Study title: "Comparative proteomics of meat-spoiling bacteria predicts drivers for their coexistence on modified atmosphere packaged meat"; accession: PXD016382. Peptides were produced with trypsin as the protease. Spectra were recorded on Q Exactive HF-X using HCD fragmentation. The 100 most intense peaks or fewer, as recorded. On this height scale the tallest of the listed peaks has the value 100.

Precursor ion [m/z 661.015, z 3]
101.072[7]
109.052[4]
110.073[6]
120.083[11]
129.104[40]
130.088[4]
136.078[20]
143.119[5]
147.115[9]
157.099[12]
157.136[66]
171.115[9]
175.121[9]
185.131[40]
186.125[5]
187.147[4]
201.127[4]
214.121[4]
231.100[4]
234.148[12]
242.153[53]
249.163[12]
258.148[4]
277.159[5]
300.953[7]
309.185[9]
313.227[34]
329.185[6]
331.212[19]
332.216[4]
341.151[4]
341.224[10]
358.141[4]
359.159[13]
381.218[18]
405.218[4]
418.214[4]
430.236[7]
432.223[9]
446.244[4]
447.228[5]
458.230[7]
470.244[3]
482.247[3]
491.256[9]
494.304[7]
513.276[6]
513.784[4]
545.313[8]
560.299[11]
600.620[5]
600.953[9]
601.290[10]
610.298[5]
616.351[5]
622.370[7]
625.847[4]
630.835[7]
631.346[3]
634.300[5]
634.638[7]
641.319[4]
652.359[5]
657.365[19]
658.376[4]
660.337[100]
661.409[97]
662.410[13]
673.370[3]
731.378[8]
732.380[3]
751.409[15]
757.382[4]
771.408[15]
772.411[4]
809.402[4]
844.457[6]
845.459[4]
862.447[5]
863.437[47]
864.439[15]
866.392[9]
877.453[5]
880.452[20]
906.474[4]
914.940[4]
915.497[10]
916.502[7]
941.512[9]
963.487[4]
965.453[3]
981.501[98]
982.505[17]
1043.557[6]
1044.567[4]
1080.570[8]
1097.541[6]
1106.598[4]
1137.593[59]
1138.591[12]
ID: DKTGVFTGAYGINPINGEK (90%)
PTMs: none | Molecular formula: C88H137N23O29 | Matched intensity: 13% | Bond coverage: 7 of 18 | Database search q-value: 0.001 | Species: Leuconostoc gasicomitatum | Neutral mass: 1980.023 Da | Order not fixed by the main ion series: D1-A9, P14-I15, N16-E18
What each peak is: 129.104 is y1-H2O | 136.078 is imm Y | 657.365 is y6 | 771.408 is y7 | 120.083 is imm F | 941.512 is y9 | 147.115 is y1 | 731.378 is b7-H2O | 1097.541 is b11 | 329.185 is y6 2+ | 877.453 is b9 | 447.228 is y4 | 258.148 is y2-H2O | 772.411 is y7 iso1 | 130.088 is y1-NH3 | 732.380 is b7-H2O iso1
Probably mixed in: ALGVTEEQIFSK [z=2] - 185.131 is b2 | 234.148 is y2 | 242.153 is b3 | 341.224 is b4 | 381.218 is y3 | 494.304 is y4 | 751.409 is y6 | 880.452 is y7 | 981.501 is y8 | 1080.570 is y9 | 1137.593 is y10